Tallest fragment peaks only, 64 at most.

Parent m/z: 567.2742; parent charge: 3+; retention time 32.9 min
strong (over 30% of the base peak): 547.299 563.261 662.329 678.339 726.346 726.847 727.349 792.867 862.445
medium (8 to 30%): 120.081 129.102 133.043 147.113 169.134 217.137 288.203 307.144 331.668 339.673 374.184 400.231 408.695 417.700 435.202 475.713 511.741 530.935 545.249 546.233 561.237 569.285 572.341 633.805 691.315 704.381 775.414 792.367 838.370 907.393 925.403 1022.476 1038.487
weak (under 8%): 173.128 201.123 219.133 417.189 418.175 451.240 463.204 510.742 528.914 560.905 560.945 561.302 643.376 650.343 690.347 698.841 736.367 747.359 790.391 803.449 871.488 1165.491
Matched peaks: {"147.113": "y1 +K", "307.144": "y2 +C[+57.0215]", "435.202": "y3 +Q", "563.261": "y4 +Q", "662.329": "y5 +V", "331.668": "y5++", "775.414": "y6 +I", "862.445": "y7 +S", "1022.476": "y8 +C[+57.0215]", "511.741": "y8++", "400.231": "b4", "547.299": "b5 +F", "678.339": "b6 +M", "339.673": "b6++", "838.370": "b7 +C[+57.0215]", "925.403": "b8 +S", "463.204": "b8++", "1038.487": "b9 +I", "569.285": "b10++ +V", "129.102": "y1-H2O", "417.189": "y3-H2O", "418.175": "y3-NH3", "545.249": "y4-H2O", "546.233": "y4-NH3", "907.393": "b8-H2O", "510.742": "b9-H2O++", "650.343": "a6", "173.128": "int. SI-CO", "201.123": "int. SI", "120.081": "imm(F)", "133.043": "imm(C(cam))"}
Shortlist:
1. RGSVFMC[+57.0215]SIVQQC[+57.0215]K | 99%
Elemental formula: C70H118N22O21S3 | Calculated mass: 1698.8004 Da | Explained intensity: 54% | Cleavages seen: 10 of 13 | Order not shown by the fragments: R1-V4

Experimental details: Sample conditions: run type: standard. For these spectra the fragmentation method was HCD. Material: synthetic peptides.